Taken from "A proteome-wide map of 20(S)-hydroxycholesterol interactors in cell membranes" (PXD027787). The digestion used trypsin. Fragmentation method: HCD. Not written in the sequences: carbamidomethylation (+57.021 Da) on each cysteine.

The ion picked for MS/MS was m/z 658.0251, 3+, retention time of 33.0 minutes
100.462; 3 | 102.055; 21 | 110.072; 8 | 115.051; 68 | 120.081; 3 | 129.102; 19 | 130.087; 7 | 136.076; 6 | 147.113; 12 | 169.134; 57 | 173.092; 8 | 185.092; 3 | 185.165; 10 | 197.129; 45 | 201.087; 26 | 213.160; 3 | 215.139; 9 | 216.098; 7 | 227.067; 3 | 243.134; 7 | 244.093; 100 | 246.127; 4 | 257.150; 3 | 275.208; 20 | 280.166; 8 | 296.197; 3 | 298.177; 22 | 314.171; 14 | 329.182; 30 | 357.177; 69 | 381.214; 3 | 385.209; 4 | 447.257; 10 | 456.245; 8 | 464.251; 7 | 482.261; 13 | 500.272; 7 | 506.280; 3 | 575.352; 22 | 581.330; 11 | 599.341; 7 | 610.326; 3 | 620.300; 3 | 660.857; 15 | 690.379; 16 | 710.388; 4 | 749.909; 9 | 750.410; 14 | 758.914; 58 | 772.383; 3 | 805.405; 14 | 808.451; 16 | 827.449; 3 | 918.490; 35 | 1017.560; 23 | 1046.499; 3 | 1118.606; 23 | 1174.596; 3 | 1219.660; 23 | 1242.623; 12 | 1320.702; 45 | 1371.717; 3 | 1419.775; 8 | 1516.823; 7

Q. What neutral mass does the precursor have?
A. 1971.053 Da; that is (m/z − 1.00728) times 3.

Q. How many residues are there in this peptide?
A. Residue count: 18.

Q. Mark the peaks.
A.
* 147.113 = y1
* 275.208 = y2
* 447.257 = y4
* 575.352 = y5
* 690.379 = y6
* 805.405 = y7
* 918.490 = y8
* 1017.560 = y9
* 1118.606 = y10
* 1219.660 = y11
* 610.326 = y11^2
* 1320.702 = y12
* 660.857 = y12^2
* 1419.775 = y13
* 710.388 = y13^2
* 1516.823 = y14
* 758.914 = y14^2
* 808.451 = y15^2
* 115.051 = b1
* 244.093 = b2
* 357.177 = b3
* 456.245 = b4
* 129.102 = y1-H2O
* 130.087 = y1-NH3
* 749.909 = y14-H2O^2
* 216.098 = a2
* 329.182 = a3
* 169.134 = internal-VP-CO
* 185.165 = internal-IV-CO
* 197.129 = internal-VP
* 213.160 = internal-IV
* 215.139 = internal-EI-CO
* 243.134 = internal-EI
* 280.166 = internal-PVT-H2O
* 296.197 = internal-VPV
* 298.177 = internal-PVT
* 500.272 = internal-PVTTT
* 599.341 = internal-PVTTTV
* 102.055 = immonium E
* 750.410 = y14-H2O^2 isotope

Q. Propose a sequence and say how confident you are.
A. [+43.0058]-AEIVPVTTTVLDDKGDKK, high

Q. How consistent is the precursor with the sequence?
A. Theoretical m/z 658.0248; mass error +0.5 ppm.

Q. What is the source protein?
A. 3-ketoacyl-CoA thiolase A, peroxisomal (Acaa1a, Q921H8), residues 221 to 238.

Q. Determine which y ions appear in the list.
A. y1, y2, y4, y5, y6, y7, y8, y9, y10, y11, y12, y13, y14 and y15.